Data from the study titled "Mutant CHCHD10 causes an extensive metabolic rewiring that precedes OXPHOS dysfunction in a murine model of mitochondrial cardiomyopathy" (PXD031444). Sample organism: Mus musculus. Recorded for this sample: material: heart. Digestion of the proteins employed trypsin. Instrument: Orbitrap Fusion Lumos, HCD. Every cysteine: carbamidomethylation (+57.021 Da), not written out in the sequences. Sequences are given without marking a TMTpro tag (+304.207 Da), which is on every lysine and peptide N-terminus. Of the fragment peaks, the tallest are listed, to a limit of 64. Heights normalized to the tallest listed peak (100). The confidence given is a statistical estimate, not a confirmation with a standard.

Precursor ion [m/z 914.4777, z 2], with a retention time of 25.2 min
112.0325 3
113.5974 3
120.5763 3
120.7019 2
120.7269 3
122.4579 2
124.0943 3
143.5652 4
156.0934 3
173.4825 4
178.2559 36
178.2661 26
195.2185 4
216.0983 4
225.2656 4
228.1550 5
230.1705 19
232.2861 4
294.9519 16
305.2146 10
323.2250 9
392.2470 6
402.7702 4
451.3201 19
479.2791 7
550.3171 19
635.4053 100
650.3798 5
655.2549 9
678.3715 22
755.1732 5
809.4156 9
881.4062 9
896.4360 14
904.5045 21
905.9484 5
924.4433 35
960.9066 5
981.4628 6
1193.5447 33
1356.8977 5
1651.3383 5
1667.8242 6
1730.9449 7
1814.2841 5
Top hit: SSAQMDGPDPSK (99%)
Modified residues: only the fixed ones; Monoisotopic mass: 1826.9330 Da; Mass error: +4.3 ppm; Organism: Mus musculus; Order taken from the database: P8-D9, P10-S11
Fragment annotation: intact tag 305.21; b(1)+ 392.25; y(1)+ 451.32; b(2)+ 479.28; b(3)+ 550.32; y(3)+ 635.41; a(4)+ 650.38; b(4)+ 678.37; b(5)+ 809.42; y(6)+ 904.50; b(6)+ 924.44; b(7)+ 981.46; b(9)+ 1193.54